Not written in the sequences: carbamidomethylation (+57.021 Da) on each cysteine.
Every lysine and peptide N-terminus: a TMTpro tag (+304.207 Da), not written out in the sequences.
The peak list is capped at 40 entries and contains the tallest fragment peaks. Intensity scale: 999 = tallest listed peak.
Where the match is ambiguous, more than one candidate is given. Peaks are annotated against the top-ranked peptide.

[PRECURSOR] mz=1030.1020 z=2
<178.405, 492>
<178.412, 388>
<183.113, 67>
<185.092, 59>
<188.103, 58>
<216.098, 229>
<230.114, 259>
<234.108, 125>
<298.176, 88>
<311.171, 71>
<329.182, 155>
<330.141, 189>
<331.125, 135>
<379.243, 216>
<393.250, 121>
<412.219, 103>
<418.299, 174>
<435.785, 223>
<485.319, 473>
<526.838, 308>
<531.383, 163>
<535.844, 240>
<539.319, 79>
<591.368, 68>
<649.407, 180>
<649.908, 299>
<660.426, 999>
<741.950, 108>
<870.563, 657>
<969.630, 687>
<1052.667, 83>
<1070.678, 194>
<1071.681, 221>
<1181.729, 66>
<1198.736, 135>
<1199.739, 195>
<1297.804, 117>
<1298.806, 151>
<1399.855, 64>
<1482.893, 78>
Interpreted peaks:
660.426,b3
969.630,b6
870.563,b5
230.114,internal-TQ
216.098,y2-H2O
1071.681,b7 iso1
1199.739,b8 iso1
1070.678,b7
330.141,y3-H2O
418.299,b1
531.383,b2
329.182,internal-VTQ
1298.806,b9 iso1
331.125,y3-NH3
1198.736,b8
234.108,y2
1297.804,b9
1052.667,b7-H2O
539.319,internal-PLVTQ
311.171,internal-VTQ-H2O
Proposed peptides:
1. LLEPLVTQVTTLVNTN (near certain)
Modifications: only the fixed ones
Chemical formula: C86[13C]7H160N20[15N]2O29
Calculated monoisotopic mass: 2058.1897 Da
Error: -0.1 ppm
Bonds covered: 9 of 15
Source protein: Catenin alpha-1 (CTNNA1, P35221)
Taxon: Homo sapiens
Measured neutral mass: 2058.189 Da

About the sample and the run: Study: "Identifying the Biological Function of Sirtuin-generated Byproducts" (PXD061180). Species sampled: Homo sapiens. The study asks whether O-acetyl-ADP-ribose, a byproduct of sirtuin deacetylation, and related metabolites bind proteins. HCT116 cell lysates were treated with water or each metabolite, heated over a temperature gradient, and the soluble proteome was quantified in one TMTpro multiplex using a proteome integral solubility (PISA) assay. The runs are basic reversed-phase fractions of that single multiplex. Recorded for this sample: strain: HCT116; material: cell lysate; extract: soluble fraction after 48-58 °C heat gradient; multiplexed treatments: water control, O-acetyl-ADP-ribose, ADP-ribose, nicotinamide, NAD, AMP (1 mM each). Digestion was done with trypsin. Acquisition: HCD on Orbitrap Fusion Lumos.